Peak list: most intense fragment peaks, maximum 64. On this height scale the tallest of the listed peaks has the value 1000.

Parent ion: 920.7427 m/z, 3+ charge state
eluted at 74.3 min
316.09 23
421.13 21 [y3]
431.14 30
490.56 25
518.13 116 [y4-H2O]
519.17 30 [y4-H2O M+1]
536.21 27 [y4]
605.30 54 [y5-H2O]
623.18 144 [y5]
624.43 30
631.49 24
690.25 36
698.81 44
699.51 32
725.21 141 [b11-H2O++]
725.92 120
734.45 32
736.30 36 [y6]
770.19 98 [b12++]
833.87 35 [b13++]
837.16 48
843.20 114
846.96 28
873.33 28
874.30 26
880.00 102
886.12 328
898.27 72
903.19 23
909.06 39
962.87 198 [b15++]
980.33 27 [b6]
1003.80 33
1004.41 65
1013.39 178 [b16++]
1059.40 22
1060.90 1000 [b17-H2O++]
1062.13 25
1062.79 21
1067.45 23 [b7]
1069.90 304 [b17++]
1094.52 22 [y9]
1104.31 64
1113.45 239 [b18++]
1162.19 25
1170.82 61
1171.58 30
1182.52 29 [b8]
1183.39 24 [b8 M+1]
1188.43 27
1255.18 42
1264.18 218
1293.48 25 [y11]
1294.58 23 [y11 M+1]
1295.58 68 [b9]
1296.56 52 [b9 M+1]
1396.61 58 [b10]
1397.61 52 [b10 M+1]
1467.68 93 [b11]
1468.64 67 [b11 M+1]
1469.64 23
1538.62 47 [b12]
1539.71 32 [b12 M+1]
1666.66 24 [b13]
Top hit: (+229.16)-DEYDDLSDLTAAQQETLSDWES [almost certain, 99%]
Theoretical neutral mass: 2759.2136 Da
Mass error: -2.7 ppm
Intensity explained: 64%
Backbone bonds with an ion: 13 of 21
Protein: Membrane-associated progesterone receptor component 1 (PGRMC1, O00264)
Taxon: Homo sapiens
Peptide ends: one end was not made by the enzyme
Order taken from the database: D1-L6, Q14-E15, W20-S22

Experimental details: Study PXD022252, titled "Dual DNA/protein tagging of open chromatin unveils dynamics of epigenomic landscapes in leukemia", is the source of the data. Biological source: Homo sapiens. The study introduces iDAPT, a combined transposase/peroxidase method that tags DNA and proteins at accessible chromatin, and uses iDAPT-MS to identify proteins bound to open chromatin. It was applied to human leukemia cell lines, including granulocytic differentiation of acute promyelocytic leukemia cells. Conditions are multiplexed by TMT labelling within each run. The sample: material: nuclear lysate; extract: streptavidin enrichment of biotin-tagged chromatin proteins. The protease here was trypsin. The spectra come from LTQ Orbitrap, and fragmentation was by CID. Fragment m/z values are accurate only to about 0.5.